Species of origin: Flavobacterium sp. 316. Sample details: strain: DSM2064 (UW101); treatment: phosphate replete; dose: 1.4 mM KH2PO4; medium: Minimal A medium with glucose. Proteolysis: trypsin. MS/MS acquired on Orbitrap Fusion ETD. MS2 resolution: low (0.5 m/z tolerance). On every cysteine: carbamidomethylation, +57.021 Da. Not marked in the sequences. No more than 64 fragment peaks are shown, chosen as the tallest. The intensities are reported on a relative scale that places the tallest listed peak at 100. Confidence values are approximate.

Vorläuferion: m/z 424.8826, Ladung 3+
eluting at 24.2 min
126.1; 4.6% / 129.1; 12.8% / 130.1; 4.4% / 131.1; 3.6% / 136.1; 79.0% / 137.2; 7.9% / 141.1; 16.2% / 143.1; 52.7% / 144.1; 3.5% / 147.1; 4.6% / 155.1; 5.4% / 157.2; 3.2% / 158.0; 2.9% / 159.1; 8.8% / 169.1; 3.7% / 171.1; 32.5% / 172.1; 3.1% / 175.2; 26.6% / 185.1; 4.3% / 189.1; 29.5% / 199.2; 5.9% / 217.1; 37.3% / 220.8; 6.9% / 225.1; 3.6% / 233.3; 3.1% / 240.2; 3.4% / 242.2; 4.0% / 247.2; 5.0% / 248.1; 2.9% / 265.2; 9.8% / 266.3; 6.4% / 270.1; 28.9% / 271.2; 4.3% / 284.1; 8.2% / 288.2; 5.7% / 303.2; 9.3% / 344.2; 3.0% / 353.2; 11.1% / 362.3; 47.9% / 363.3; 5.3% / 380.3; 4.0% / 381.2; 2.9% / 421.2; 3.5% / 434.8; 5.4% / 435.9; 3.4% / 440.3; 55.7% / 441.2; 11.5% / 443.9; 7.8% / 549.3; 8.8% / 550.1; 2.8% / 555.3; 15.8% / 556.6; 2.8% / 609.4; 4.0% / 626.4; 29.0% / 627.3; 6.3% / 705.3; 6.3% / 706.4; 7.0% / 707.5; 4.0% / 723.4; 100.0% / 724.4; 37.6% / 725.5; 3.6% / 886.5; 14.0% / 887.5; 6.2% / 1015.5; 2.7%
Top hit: VASEYPADHKR, 0.99
Theoretical neutral mass: 1271.6258 Da | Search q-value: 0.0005 | Precursor neutral mass: 1271.626 Da
Explained peaks: 136.1 -> immonium Y, 143.1 -> a2, 157.2 -> y1-H2O, 171.1 -> b2, 175.2 -> y1, 240.2 -> b3-H2O, 303.2 -> y2, 353.2 -> y6-H2O++, 362.3 -> y6++, 440.3 -> y3, 441.2 -> y3 isotope, 443.9 -> y7++, 555.3 -> y4, 626.4 -> y5, 627.3 -> y5 isotope, 706.4 -> y6-NH3, 707.5 -> y6-NH3 isotope, 723.4 -> y6, 724.4 -> y6 isotope, 886.5 -> y7, 887.5 -> y7 isotope, 1015.5 -> y8